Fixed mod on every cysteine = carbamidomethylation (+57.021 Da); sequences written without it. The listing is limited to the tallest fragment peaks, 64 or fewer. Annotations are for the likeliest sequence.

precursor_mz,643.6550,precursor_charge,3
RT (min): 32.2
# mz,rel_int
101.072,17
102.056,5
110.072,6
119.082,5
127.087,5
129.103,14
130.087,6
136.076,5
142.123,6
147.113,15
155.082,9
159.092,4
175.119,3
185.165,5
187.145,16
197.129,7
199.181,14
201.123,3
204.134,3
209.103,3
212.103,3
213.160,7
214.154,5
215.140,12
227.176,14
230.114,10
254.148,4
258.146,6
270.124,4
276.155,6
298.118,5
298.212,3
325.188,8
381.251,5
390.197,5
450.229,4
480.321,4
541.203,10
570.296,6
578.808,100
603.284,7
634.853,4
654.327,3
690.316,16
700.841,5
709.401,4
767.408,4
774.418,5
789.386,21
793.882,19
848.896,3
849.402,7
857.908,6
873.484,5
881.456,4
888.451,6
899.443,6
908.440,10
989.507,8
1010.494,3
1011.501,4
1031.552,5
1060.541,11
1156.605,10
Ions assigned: imm. Q (101.072), imm. E (102.056), y1-H2O (129.103), y1-NH3 (130.087), y1 (147.113), imm. W (159.092), a2 (187.145), b2-H2O (197.129), internal TQ-H2O (212.103), b2 (215.140), internal TQ (230.114), y2-H2O (258.146), y2 (276.155), b3-H2O (325.188), y3 (390.197), y10-NH3²⁺ (570.296), y10²⁺ (578.808), internal PRSQGQ (654.327), y12²⁺ (700.841), y13²⁺ (793.882), y14-H2O²⁺ (848.896), y14-NH3²⁺ (849.402), y14²⁺ (857.908), y15-H2O²⁺ (899.443), y15²⁺ (908.440), y10 (1156.605)
Match: ITQWEDPRSQGQLNEK [0.99]
Mass error: +2.3 ppm; Matched intensity: 56%; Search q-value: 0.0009; Precursor neutral mass: 1927.943 Da

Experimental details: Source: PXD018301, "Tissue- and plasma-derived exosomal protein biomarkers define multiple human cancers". The study covers Homo sapiens and Mus musculus. The study profiles the proteome of exosomes and exomeres from cancer cell lines, tissue explants, plasma and other bodily fluids to find pan-exosome markers and cancer-specific exosomal protein biomarkers. Sample details: strain: AsPC-1 (pancreatic cancer cell line); material: exosomes from cell culture supernatant; extract: sequential ultracentrifugation, tryptic digest. Enzyme: trypsin. Spectra were acquired by HCD fragmentation.